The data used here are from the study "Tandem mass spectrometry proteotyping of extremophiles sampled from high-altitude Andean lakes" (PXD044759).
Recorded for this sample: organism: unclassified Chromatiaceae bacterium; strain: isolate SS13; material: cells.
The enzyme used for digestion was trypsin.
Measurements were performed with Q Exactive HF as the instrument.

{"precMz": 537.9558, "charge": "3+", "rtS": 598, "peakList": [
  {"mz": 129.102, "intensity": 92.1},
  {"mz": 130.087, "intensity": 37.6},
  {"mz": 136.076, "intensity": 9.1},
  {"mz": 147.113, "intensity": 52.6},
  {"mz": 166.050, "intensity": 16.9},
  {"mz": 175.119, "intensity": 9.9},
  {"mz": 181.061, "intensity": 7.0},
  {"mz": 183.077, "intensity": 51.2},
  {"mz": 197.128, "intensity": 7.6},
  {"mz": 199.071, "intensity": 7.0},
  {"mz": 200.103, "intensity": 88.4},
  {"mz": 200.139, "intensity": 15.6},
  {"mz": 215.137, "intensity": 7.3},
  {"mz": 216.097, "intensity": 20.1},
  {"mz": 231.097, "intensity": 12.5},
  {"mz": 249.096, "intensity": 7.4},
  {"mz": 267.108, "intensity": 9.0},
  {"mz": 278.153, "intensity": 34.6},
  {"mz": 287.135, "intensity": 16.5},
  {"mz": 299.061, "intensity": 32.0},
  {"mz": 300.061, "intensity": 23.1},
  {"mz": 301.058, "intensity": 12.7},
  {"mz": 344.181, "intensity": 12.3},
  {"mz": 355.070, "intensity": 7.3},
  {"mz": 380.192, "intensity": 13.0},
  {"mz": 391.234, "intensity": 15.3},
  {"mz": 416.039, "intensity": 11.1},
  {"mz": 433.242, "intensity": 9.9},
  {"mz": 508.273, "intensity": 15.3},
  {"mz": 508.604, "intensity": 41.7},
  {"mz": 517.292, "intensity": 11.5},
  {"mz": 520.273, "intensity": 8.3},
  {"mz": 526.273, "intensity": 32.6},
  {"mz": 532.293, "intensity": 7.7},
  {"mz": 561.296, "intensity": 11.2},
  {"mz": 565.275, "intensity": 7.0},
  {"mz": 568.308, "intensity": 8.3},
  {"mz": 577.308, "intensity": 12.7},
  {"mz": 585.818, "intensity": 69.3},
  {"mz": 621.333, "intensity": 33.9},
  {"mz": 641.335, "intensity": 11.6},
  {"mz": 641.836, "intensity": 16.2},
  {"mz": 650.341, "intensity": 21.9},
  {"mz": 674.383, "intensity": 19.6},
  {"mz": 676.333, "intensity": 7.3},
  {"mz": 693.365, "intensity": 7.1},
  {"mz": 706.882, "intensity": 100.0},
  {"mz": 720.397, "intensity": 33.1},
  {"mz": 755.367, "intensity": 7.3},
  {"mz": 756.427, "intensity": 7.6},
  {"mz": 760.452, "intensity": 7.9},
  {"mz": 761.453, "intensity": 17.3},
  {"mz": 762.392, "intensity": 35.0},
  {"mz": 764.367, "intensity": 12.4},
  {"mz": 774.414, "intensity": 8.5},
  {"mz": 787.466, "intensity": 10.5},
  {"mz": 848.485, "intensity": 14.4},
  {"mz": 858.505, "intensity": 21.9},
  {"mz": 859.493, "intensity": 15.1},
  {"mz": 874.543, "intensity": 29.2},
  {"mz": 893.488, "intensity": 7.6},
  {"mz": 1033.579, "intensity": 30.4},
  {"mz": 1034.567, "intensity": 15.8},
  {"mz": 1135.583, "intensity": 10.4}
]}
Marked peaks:
147.11: y1
278.15: y2
391.23: y3
520.27: y4
621.33: y5
720.40: y6
848.49: y7
1033.58: y9
517.29: y9^2
585.82: y10^2
650.34: y11^2
706.88: y12^2
200.10: b2
764.37: b7
129.10: y1-H2O
130.09: y1-NH3
577.31: y10-NH3^2
641.34: y11-H2O^2
641.84: y11-NH3^2
762.39: y13-NH3^2
183.08: b2-NH3
231.10: internal-TE
249.10: internal-EH-H2O
267.11: internal-EH
344.18: internal-TEL
380.19: internal-LEH
Suggested sequence: AQLEHGQKVTELMK
Assignment confidence: very strong, 99%
Other candidates: -
Monoisotopic mass: 1610.8450 Da | Cleavages seen: 11 of 13 | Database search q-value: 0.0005 | Neutral mass: 1610.846 Da | Order not shown by the fragments: A1-Q2, G6-Q7